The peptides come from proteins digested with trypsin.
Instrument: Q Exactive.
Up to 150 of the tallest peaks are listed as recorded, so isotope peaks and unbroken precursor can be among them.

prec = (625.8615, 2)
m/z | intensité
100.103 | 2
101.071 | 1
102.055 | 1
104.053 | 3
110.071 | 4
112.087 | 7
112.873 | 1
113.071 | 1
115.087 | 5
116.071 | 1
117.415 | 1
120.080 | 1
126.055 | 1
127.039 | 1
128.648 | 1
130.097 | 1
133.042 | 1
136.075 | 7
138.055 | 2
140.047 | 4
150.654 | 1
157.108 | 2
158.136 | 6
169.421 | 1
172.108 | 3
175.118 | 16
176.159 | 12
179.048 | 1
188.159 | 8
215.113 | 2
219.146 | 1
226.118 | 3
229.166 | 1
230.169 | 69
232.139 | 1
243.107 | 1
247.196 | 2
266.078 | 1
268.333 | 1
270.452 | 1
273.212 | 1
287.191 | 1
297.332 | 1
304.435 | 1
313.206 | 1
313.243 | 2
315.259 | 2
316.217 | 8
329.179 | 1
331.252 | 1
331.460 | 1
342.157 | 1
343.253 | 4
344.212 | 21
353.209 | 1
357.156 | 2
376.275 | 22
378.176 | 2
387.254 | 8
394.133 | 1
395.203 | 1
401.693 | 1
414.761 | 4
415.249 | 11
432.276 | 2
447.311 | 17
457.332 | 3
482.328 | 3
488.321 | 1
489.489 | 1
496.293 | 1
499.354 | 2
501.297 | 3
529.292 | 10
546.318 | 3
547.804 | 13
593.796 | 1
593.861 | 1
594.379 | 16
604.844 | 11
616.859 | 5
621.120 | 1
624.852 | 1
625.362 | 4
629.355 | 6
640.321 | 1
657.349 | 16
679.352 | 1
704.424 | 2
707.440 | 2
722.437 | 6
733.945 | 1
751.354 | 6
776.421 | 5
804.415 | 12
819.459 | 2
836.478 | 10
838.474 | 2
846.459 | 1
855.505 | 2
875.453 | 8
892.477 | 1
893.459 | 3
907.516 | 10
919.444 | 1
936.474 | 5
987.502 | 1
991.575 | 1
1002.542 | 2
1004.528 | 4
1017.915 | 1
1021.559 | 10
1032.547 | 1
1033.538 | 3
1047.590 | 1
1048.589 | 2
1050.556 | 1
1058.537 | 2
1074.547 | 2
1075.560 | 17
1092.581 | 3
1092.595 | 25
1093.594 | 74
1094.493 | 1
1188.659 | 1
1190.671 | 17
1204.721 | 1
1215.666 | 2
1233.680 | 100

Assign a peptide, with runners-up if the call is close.
(tmt)-NANQFAK(tmt), probability 90%

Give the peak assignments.
101.071  imm Q
120.080  imm F
230.169  tag ion
316.217  a1
344.212  b1
353.209  y4-NH3^2
376.275  y1
387.254  a2
415.249  b2
447.311  y2
501.297  a3
529.292  b3
594.379  y3
616.859  precursor-H2O^2
629.355  a4
640.321  b4-NH3
657.349  b4
704.424  y4-H2O
722.437  y4
776.421  a5
804.415  b5
819.459  y5-NH3
836.478  y5
875.453  b6
907.516  y6

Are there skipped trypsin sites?
Zero missed sites.

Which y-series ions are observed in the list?
y1, y2, y3, y4, y5 and y6.

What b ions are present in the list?
b1, b2, b3, b4, b5 and b6.

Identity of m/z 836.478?
m/z: 836.478 | Ion: y5 | Description: the last 5 residues (NQFAK), charge 1+